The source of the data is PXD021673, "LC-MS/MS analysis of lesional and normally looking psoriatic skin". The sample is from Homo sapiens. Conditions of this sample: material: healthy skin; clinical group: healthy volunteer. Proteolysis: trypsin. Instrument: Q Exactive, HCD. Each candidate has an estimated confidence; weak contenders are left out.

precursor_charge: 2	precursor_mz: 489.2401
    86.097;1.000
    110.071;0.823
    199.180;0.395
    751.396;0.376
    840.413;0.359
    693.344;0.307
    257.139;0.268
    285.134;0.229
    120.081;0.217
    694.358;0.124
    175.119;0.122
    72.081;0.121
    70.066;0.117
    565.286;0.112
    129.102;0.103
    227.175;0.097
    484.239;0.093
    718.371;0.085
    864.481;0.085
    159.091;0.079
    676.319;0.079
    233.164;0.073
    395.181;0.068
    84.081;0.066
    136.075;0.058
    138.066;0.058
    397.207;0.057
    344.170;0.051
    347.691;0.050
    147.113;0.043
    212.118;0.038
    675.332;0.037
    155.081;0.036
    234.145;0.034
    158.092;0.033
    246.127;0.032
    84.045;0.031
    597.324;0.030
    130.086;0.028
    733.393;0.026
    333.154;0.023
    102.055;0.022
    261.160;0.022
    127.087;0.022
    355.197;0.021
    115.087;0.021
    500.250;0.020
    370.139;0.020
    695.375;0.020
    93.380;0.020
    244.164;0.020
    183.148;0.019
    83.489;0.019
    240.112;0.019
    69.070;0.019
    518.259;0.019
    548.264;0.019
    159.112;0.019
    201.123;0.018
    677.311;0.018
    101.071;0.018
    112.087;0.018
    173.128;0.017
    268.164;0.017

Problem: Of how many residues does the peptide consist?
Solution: It has 7 residues.

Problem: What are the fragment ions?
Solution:
| m/z | ion |
|---|---|
| 84.05 | imm. Q-NH3 |
| 101.07 | imm. Q |
| 110.07 | imm. H |
| 112.09 | imm. R-NH3 |
| 120.08 | imm. F |
| 158.09 | y1-NH3 |
| 159.09 | imm. W |
| 175.12 | y1 |
| 257.14 | a2 |
| 285.13 | b2 |
| 333.15 | int FQG |
| 344.17 | y2-NH3 |
| 395.18 | b3-H2O |
| 548.26 | y4-NH3 |
| 565.29 | y4 |
| 676.32 | y5-NH3 |
| 693.34 | y5 |
| 840.41 | y6 |

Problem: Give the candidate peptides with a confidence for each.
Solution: HFQGFWR [98%]

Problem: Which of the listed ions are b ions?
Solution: b2.